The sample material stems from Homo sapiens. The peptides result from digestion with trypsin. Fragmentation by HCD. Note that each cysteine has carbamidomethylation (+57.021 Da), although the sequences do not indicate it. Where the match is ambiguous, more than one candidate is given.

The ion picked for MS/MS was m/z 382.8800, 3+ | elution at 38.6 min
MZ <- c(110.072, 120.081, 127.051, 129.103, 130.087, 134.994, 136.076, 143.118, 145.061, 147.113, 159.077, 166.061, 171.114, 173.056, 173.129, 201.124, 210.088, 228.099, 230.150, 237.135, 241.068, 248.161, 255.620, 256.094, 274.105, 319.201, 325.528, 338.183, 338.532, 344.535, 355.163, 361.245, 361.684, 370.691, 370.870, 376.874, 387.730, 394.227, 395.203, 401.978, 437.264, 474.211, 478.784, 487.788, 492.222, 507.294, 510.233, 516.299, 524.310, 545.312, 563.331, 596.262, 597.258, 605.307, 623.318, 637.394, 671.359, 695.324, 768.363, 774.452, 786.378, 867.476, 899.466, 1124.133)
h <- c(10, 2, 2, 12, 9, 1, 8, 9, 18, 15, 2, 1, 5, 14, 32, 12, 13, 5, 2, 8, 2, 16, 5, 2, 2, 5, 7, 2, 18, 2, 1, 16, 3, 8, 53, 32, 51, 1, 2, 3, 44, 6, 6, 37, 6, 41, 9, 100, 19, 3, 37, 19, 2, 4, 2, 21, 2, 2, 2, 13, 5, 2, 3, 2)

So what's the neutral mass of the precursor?
In daltons, 1145.618, from (m/z − 1.00728) × 3.

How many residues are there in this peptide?
Length: 10 residues.

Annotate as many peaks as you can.
H immonium = 110.072, y1-H2O+ = 129.103, y1-NH3+ = 130.087, Y immonium = 136.076, a2+ = 145.061, y1+ = 147.113, GT internal = 159.077, b2+ = 173.056, TV-CO internal = 173.129, TV internal = 201.124, y2-H2O+ = 230.150, VH internal = 237.135, y2+ = 248.161, b5++ = 255.620, b3-H2O+ = 256.094, b3+ = 274.105, y5++ = 319.201, y8+++ = 325.528, TVH internal = 338.183, y9+++ = 344.535, b4-H2O+ = 355.163, y3+ = 361.245, precursor-H2O+++ = 376.874, y6++ = 387.730, GTVH internal = 395.203, y7++ = 437.264, y8-H2O++ = 478.784, y8++ = 487.788, b5-H2O+ = 492.222, y9-H2O++ = 507.294, b5+ = 510.233, y9++ = 516.299, y4+ = 524.310, b6-H2O+ = 605.307, b6+ = 623.318, y5+ = 637.394, b7-H2O+ = 768.363, y6+ = 774.452, b7+ = 786.378, b8+ = 899.466

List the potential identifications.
{"N(+0.98)GTVHLYLTK": "very likely, 90%"}